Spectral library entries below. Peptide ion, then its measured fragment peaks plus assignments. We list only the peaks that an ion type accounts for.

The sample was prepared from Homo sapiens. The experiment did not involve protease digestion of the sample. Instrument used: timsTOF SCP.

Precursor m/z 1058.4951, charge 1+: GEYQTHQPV
266.127	2 HQ internal
325.190	2 y3-H2O
367.174	3 QTH internal
478.196	3 b4
480.260	6 y4
579.241	4 b5
581.305	3 y5
688.307	15 a6
698.292	7 b6-H2O
716.302	36 b6
816.369	13 a7
826.354	2 b7-H2O
827.342	4 b7-NH3
844.360	100 b7
872.423	2 y7
1040.485	1 prec-H2O
1041.471	5 prec-NH3
Assignment confidence: firm